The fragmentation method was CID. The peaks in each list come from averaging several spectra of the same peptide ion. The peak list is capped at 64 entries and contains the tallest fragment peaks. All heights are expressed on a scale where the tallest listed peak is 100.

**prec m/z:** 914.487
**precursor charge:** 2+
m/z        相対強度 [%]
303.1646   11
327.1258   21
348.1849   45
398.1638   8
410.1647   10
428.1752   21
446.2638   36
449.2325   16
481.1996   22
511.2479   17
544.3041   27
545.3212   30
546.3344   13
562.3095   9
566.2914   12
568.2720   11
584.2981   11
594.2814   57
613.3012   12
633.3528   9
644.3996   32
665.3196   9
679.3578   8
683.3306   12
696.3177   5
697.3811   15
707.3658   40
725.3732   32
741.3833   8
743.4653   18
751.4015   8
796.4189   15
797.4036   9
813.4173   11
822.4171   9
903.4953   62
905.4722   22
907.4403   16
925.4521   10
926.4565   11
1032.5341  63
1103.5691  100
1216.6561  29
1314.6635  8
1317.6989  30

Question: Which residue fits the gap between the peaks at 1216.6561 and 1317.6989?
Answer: The spacing comes out at 101.0428. That corresponds to threonine (T), residue mass 101.0477.

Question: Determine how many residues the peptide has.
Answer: Peptide length = 16 residues.

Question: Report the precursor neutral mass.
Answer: From (m/z − 1.00728) × 2 we get 1826.959 Da.

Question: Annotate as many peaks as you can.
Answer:
446.2638	y4
644.3996	y6 +VV
743.4653	y7 +V
903.4953	y8 +C[Carbamidomethyl]
1032.5341	y9 +E
1103.5691	y10 +A
1216.6561	y11 +I
1317.6989	y12 +T
822.4171	y14 2+ +YY
348.1849	b3 +IAY
511.2479	b4 +Y
725.3732	b6 +TI
796.4189	b7 +A
925.4521	b8 +E
813.4173	y14-H2O 2+
594.2814	b5-H2O
707.3658	b6-H2O
907.4403	b8-H2O
697.3811	a6
905.4722	parent-H2O 2+
327.1258	int. YY
398.1638	int. AYY
410.1647	int. YYT-H2O
428.1752	int. YYT
449.2325	int. YTIA

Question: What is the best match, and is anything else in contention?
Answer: IAYYTIAEC[Carbamidomethyl]VVVTAVR
Confidence: very strong